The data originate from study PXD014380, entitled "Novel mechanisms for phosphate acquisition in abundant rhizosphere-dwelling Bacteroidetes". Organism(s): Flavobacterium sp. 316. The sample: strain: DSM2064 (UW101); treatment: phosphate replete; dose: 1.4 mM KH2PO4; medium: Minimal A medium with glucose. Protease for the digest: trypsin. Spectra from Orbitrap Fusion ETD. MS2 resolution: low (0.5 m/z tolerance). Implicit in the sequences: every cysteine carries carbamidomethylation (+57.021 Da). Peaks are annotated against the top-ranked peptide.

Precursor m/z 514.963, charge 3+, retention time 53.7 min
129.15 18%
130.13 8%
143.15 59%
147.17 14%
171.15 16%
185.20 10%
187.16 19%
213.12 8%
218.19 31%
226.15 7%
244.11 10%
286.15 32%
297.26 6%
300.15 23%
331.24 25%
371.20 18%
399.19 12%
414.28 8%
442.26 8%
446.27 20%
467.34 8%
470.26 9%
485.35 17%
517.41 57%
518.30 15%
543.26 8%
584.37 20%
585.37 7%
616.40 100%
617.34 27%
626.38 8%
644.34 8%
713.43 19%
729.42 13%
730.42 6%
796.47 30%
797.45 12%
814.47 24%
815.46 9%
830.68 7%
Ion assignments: y1-H2O = 129.15, a2 = 143.15, y1 = 147.17, b2 = 171.15, y2 = 218.19, b3 = 286.15, y3 = 331.24, b4 = 414.28, y4 = 446.27, b5-H2O = 467.34, b5 = 485.35, y5 = 517.41, y5 iso1 = 518.30, b6 = 584.37, b6 iso1 = 585.37, y6 = 616.40, y6 iso1 = 617.34, b7 = 713.43, y7 = 729.42, y7 iso1 = 730.42, b8-H2O = 796.47, b8-H2O iso1 = 797.45, b8 = 814.47, b8 iso1 = 815.46, y8 = 830.68
Sequences that fit:
* GIDKAVETIVADLAK: 0.99
Theoretical neutral mass: 1541.8665 Da
Intensity explained: 78%
Bond coverage: 13 of 14